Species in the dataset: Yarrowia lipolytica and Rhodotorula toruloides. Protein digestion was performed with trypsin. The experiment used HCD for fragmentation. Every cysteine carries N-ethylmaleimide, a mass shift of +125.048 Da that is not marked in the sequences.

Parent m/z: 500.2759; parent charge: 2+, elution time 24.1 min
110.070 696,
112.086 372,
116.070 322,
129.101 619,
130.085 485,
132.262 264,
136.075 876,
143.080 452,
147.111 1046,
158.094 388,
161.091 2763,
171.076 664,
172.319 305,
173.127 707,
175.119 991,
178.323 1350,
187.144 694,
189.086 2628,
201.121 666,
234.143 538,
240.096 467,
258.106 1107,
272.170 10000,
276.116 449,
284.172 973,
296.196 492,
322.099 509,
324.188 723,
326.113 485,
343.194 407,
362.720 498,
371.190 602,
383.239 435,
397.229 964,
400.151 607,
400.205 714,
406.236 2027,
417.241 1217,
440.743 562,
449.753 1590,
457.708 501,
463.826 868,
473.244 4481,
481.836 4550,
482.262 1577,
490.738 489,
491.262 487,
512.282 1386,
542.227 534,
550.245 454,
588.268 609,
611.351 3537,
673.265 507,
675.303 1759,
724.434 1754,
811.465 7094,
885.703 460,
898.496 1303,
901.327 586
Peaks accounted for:
y1 +K: 147.111
y2 +H: 284.172
y3 +V: 383.239
y4 +E: 512.282
y5 +V: 611.351
y6 +L: 724.434
y6^2: 362.720
y7 +S: 811.465
y7^2: 406.236
y8 +S: 898.496
y8^2: 449.753
b2 +TS: 189.086
b3 +S: 276.116
y1-H2O: 129.101
y1-NH3: 130.085
y7-H2O^2: 397.229
y8-H2O^2: 440.743
b2-H2O: 171.076
b3-H2O: 258.106
b4-H2O: 371.190
a2: 161.091
prec-H2O^2: 491.262
internal SL-CO: 173.127
internal SL: 201.121
immonium H: 110.070
Top candidate: TSSLVEVHK (99%)
Mods: none
Molecular formula: C43H74N12O15
Monoisotopic mass: 998.5397 Da
Matched intensity: 47%